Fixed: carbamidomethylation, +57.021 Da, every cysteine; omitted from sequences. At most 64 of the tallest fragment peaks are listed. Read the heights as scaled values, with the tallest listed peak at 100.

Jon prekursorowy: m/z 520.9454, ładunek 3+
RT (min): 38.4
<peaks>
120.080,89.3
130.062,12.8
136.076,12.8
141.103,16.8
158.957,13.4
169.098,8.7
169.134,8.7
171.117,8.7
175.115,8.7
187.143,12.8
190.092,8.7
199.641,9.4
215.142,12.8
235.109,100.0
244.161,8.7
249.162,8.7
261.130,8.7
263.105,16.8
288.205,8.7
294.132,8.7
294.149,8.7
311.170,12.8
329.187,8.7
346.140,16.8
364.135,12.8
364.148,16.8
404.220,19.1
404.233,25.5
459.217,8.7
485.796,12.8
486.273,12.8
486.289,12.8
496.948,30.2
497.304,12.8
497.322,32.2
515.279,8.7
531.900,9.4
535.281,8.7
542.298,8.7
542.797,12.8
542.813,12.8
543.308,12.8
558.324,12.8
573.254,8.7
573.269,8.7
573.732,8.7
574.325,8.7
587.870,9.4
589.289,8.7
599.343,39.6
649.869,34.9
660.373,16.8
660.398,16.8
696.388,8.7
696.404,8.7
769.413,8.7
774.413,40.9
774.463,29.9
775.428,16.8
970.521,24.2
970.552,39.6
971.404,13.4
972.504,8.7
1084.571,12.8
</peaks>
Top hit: DFTLNPVNYPRPK
Confidence in the match: 0.99
Theoretical neutral mass: 1559.8096 Da
Bonds covered: 8 of 12
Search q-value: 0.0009
Neutral mass: 1559.814 Da
Stretches of unproven order: D1-F2, P6-V7, P10-R11, P12-K13
Ions assigned:
<peaks>
120.080,89.3 immonium F
130.062,12.8 ?
136.076,12.8 immonium Y
141.103,16.8 ?
158.957,13.4 ?
169.098,8.7 ?
169.134,8.7 ?
171.117,8.7 ?
175.115,8.7 ?
187.143,12.8 internal TL-CO
190.092,8.7 ?
199.641,9.4 ?
215.142,12.8 internal TL
235.109,100.0 a2
244.161,8.7 y2
249.162,8.7 y4++
261.130,8.7 ?
263.105,16.8 b2
288.205,8.7 ?
294.132,8.7 ?
294.149,8.7 ?
311.170,12.8 internal NPV
329.187,8.7 internal TLN
346.140,16.8 b3-H2O
364.135,12.8 ?
364.148,16.8 b3
404.220,19.1 ?
404.233,25.5 ?
459.217,8.7 b4-H2O
485.796,12.8 y8++
486.273,12.8 ?
486.289,12.8 ?
496.948,30.2 ?
497.304,12.8 ?
497.322,32.2 y4
515.279,8.7 precursor-NH3+++
531.900,9.4 ?
535.281,8.7 ?
542.298,8.7 ?
542.797,12.8 y9++
542.813,12.8 ?
543.308,12.8 y9++ isotope
558.324,12.8 ?
573.254,8.7 ?
573.269,8.7 b5-H2O
573.732,8.7 ?
574.325,8.7 ?
587.870,9.4 ?
589.289,8.7 ?
599.343,39.6 y10++
649.869,34.9 y11++
660.373,16.8 y5
660.398,16.8 ?
696.388,8.7 ?
696.404,8.7 ?
769.413,8.7 b7-H2O
774.413,40.9 y6
774.463,29.9 ?
775.428,16.8 y6 isotope
970.521,24.2 ?
970.552,39.6 y8
971.404,13.4 ?
972.504,8.7 ?
1084.571,12.8 y9
</peaks>

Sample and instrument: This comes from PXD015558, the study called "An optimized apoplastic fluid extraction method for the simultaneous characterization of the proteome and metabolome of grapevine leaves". The sample was taken from Vitis vinifera. Protein cleavage by trypsin. These spectra were measured on TripleTOF 6600.